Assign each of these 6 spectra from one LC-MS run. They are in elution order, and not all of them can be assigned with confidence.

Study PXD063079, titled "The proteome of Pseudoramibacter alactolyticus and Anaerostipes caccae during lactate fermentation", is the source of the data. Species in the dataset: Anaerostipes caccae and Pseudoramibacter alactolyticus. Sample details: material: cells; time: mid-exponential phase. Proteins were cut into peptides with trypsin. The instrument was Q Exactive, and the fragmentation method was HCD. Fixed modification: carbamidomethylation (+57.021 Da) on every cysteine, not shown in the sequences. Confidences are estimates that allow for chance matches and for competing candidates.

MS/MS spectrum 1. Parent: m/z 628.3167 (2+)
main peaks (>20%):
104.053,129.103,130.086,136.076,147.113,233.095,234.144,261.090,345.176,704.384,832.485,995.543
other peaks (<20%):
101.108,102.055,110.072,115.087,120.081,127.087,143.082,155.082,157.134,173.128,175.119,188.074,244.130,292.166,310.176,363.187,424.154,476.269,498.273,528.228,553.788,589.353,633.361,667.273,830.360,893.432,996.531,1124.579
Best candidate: MEYKDLIESK
ID confidence: firm
Ion assignments: y1-H2O (129.103), y2 (234.144), b2 (261.090), a2 (233.095), M immonium (104.053), Y immonium (136.076), y8 (995.543), y1 (147.113), y6 (704.384), y7 (832.485), y1-NH3 (130.086), y3-H2O (345.176), y8^2 (498.273), b5 (667.273), E immonium (102.055), y4 (476.269), y9-H2O^2 (553.788), y3 (363.187), y9 (1124.579), int. YK (292.166), b3 (424.154), b7 (893.432), K immonium (101.108), y5 (589.353), int. KD (244.130)

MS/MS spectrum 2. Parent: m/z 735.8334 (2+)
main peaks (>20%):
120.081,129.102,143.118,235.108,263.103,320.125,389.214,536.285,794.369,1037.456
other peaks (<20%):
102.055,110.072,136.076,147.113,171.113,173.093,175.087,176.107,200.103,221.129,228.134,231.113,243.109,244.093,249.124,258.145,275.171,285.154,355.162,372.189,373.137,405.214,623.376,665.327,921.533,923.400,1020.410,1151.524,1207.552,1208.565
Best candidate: DFGINEEEFNQK with an M+1 precursor
ID confidence: firm
Ion assignments: a2 (235.108), b3 (320.125), F immonium (120.081), b2 (263.103), y8 (1037.456), int. GI-CO (143.118), y1-H2O (129.102), y3 (389.214), y6 (794.369), y4 (536.285), y10 isotope (1208.565), y5 (665.327), y1 (147.113), int. NE (244.093), y10 (1207.552), y2-NH3 (258.145), y2 (275.171), int. NEE (373.137), int. NQ (243.109), int. GI (171.113), E immonium (102.055), y3-NH3 (372.189), int. GIN (285.154), int. IN (228.134)

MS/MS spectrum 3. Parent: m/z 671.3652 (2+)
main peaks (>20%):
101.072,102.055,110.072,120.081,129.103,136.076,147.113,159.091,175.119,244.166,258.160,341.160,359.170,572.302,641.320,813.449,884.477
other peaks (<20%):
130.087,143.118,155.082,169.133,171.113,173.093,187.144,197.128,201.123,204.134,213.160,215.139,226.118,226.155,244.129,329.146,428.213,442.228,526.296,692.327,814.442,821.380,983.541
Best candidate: ATWVAGALGGVDPK
ID confidence: firm
Ion assignments: W immonium (159.091), y2 (244.166), y1-H2O (129.103), b10 (884.477), y9 (813.449), b3-H2O (341.160), y1 (147.113), y6 (572.302), b3 (359.170), int. VA (171.113), b2 (173.093), int. GGVD (329.146), y1-NH3 (130.087), b11 (983.541), y2-H2O (226.155), b2-H2O (155.082), int. VA-CO (143.118)

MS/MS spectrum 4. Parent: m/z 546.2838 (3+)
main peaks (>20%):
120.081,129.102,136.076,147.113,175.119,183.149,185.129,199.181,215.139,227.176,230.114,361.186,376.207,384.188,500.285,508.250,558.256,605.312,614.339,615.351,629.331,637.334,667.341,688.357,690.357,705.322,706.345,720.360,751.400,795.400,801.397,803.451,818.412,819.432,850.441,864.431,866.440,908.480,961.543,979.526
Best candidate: NKEADFIITGQW[Oxidation]AK
ID confidence: speculative
Ion assignments: F immonium (120.081), y1-H2O (129.102), b6 (705.322), y6 (706.345), y7 (819.432), b7 (818.412), y1 (147.113), b5 (558.256), y5 (605.312), b9-NH3^2 (508.250)

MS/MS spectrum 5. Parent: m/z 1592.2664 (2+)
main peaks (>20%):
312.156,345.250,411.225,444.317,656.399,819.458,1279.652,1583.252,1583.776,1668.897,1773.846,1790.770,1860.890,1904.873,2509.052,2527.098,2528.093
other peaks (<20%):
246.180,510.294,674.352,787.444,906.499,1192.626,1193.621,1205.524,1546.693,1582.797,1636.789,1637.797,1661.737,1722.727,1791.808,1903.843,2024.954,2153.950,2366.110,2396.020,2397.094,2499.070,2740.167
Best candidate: ILFGENINEEYSHDELSGTQSYPDVVVK with an M+1 precursor
ID confidence: firm
Ion assignments: y6 (656.399), y4 (444.317), b22 isotope (2528.093), int. PDV (312.156), prec-NH3^2 (1583.252), y16 (1773.846), b15 (1790.770), y17 (1860.890), y7 (819.458), y12 (1279.652), int. PDVV (411.225), y3 (345.250), b22 (2527.098), y2 (246.180), b14 (1661.737), y8 (906.499), y15 isotope (1637.797), b16 (1903.843), b7 (787.444), int. PDVVV (510.294), y11 isotope (1193.621), b6 (674.352), y11 (1192.626), b13 (1546.693), y15 (1636.789)

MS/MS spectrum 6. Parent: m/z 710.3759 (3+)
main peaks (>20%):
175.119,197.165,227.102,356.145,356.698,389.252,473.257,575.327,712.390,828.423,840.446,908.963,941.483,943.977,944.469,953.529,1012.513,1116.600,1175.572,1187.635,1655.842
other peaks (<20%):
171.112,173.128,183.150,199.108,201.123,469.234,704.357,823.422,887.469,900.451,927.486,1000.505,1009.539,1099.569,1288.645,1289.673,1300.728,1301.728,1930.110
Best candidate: KIACPEEIAYLQHWITR with an M+1 precursor
ID confidence: firm
Ion assignments: y13^2 (828.423), y5 (712.390), y8 (1116.600), y9 (1187.635), y6 (840.446), y7 (953.529), y4 (575.327), int. PEE (356.145), b9 (1012.513), y13 (1655.842), int. PE (227.102), b8 (941.483), b10 (1175.572), y1 (175.119), b4 (473.257), y5^2 (356.698), y3 (389.252), y15^2 (943.977), y10 isotope (1301.728), prec-NH3^3 (704.357), y6-NH3 (823.422), y16^2 (1000.505), b11 (1288.645), y10 (1300.728), int. PE-CO (199.108), y8-NH3 (1099.569)